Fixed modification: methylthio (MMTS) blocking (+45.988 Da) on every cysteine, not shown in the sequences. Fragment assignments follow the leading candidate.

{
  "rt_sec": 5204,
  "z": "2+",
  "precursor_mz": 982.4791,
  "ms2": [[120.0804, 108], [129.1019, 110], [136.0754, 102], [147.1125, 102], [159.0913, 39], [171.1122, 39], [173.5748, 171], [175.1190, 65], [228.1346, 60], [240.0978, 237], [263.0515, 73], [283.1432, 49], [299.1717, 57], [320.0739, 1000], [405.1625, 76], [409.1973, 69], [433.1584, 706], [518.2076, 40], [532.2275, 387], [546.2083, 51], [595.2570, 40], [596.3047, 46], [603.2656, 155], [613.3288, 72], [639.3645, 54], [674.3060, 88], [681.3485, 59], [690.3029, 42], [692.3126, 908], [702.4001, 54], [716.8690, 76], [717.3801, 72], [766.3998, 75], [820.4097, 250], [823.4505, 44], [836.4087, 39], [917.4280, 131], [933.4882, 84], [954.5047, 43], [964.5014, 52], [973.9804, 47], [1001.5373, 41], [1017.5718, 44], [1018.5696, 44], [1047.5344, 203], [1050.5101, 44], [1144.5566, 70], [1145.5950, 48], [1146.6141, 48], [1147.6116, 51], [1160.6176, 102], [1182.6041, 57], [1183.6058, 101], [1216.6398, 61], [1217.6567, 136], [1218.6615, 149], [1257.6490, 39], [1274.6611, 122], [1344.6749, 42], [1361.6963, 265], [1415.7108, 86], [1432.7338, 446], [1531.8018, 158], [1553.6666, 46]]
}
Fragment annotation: 147.1125 y1 +K, 409.1973 y3 +CL, 595.2570 y5 +GE, 692.3126 y6 +P, 820.4097 y7 +K, 933.4882 y8 +L, 1047.5344 y9 +N, 1160.6176 y10 +L, 1274.6611 y11 +N, 1361.6963 y12 +S, 681.3485 y12^2+, 1432.7338 y13 +A, 716.8690 y13^2+, 1531.8018 y14 +V, 766.3998 y14^2+, 263.0515 b2 +[Acetyl]-AC, 320.0739 b3 +G, 433.1584 b4 +L, 532.2275 b5 +V, 603.2656 b6 +A, 690.3029 b7 +S, 917.4280 b9 +NL, 1144.5566 b11 +NL, 129.1019 y1-H2O, 674.3060 y6-H2O, 1257.6490 y11-NH3, 1344.6749 y12-NH3, 1415.7108 y13-NH3, 405.1625 a4, 171.1122 int(GL), 228.1346 int(NL), 546.2083 int(PGECL)
Assignment: [Acetyl]-ACGLVASNLNLKPGECLK (prob. 0.99)
Modified residues: acetylation on the N-terminus; Calculated monoisotopic mass: 1962.9399 Da; Precursor error: +1.9 ppm; Share of listed intensity explained: 73%; Cleavages seen: 14 of 17; From protein: Galectin-1 (Lgals1, P16045); Neutral mass: 1962.944 Da

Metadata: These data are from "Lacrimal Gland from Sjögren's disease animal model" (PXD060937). Derived from Mus musculus. Sample details: material: lacrimal gland; strain: NOR/LtJ (NOD-derived); health: Sjögren's disease model (dry eye); time: 38 weeks of age; extract: urea lysate, S-Trap tryptic digest. Digestion protease: trypsin. MS/MS on Orbitrap Fusion ETD, fragmentation by HCD.